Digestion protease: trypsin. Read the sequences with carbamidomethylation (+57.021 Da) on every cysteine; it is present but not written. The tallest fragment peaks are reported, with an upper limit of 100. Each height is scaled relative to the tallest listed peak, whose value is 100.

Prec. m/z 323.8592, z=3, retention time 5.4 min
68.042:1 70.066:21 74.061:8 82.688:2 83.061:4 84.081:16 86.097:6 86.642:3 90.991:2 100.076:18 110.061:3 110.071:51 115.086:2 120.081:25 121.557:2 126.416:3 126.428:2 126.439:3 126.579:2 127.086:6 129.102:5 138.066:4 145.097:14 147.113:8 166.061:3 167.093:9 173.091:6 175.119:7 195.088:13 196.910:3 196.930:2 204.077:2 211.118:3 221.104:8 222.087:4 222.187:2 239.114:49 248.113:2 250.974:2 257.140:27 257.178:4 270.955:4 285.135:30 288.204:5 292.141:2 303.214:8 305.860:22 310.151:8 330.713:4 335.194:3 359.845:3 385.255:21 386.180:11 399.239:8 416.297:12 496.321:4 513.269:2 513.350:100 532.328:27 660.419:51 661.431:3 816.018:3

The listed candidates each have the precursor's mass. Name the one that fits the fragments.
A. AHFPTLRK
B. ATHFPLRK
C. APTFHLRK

B, that is, ATHFPLRK.

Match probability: 0.99
What each peak is: 147.113 = y1, 74.061 = y1 2+, 303.214 = y2, 416.297 = y3, 513.350 = y4, 257.178 = y4 2+, 660.419 = y5, 330.713 = y5 2+, 399.239 = y6 2+, 173.091 = b2, 310.151 = b3, 129.102 = y1-H2O, 496.321 = y4-NH3, 292.141 = b3-H2O, 145.097 = a2, 211.118 = int TH-CO, 221.104 = int TH-H2O, 239.114 = int TH, 257.140 = int HF-CO, 285.135 = int HF, 386.180 = int THF, 70.066 = P immonium, 84.081 = K-NH3 immonium, 86.097 = L/I immonium, 110.071 = H immonium, 120.081 = F immonium